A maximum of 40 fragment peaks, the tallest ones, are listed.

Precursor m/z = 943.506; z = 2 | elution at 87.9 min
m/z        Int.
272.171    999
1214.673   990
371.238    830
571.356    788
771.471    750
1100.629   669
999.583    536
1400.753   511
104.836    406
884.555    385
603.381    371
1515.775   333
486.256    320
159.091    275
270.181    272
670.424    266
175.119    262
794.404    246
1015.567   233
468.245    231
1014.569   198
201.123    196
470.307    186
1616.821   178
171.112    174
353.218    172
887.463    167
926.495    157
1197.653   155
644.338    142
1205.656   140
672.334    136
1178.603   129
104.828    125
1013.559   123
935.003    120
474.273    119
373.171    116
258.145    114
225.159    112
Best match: LGVTDWNTDITVTVVPR
How sure: 99%
Runners-up: -
Matched intensity: 79%
Bond coverage: 14 of 16
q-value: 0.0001
Observed mass: 1884.997 Da
Fragment assignments:
- y1+, 175.12
- y2+, 272.17
- y3+, 371.24
- y4+, 470.31
- y5+, 571.36
- y6+, 670.42
- y7+, 771.47
- y8+, 884.56
- y9+, 999.58
- y10+, 1100.63
- y11+, 1214.67
- y12+, 1400.75
- y14+, 1616.82
- b2+, 171.11
- b3+, 270.18
- b5+, 486.26
- b6+, 672.33
- b14+, 1515.78
- y11-NH3+, 1197.65
- b4-H2O+, 353.22
- b5-H2O+, 468.25
- a6+, 644.34
- VT internal, 201.12
- GVT internal, 258.15
- GVTD internal, 373.17
- imm. W, 159.09

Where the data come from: The sample was sourced from Marchantia polymorpha. Sample details: run type: fraction series; material: thallus with rhizoids; pooled conditions: Tak-1, Tak-2, Mpfer-1, Mpmri-1; extract: strong cation exchange fractionation; fraction: SCX fraction 7. Protein cleavage by trypsin. Instrument: Q Exactive Plus, HCD.